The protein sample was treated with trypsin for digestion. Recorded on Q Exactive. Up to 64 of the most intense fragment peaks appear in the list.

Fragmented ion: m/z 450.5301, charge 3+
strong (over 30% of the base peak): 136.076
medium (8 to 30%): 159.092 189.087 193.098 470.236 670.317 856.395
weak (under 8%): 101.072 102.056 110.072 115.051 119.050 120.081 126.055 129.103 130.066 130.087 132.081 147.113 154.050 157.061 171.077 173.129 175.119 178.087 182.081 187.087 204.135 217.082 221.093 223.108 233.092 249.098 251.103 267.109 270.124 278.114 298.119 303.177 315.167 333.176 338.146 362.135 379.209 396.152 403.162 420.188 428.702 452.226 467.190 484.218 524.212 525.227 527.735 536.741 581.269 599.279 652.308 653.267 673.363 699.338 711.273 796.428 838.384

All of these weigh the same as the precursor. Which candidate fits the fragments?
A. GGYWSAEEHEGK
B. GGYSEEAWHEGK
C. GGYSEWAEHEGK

C - GGYSEWAEHEGK. Totals of matched b and y ions: 8 for A, 9 for B and 11 for C.

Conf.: 0.99
Fragment matches: 147.113 [y(1)+]; 204.135 [y(2)+]; 333.176 [y(3)+]; 470.236 [y(4)+]; 599.279 [y(5)+]; 670.317 [y(6)+]; 856.395 [y(7)+]; 428.702 [y(7)++]; 536.741 [y(9)++]; 115.051 [b(2)+]; 278.114 [b(3)+]; 129.103 [y(1)-H2O+]; 130.087 [y(1)-NH3+]; 315.167 [y(3)-H2O+]; 452.226 [y(4)-H2O+]; 581.269 [y(5)-H2O+]; 652.308 [y(6)-H2O+]; 838.384 [y(7)-H2O+]; 420.188 [y(7)-NH3++]; 484.218 [y(8)-H2O++]; 527.735 [y(9)-H2O++]; 189.087 [internal SE-CO]; 193.098 [internal GY-CO]; 217.082 [internal SE]; 221.093 [internal GY]; 223.108 [internal YS-CO]; 233.092 [internal YS-H2O]; 249.098 [internal EH-H2O]; 251.103 [internal YS]; 267.109 [internal EH]; 338.146 [internal AEH]; 396.152 [internal EHE]; 403.162 [internal SEW]; 467.190 [internal AEHE]; 102.056 [immonium E]; 110.072 [immonium H]; 136.076 [immonium Y]; 159.092 [immonium W]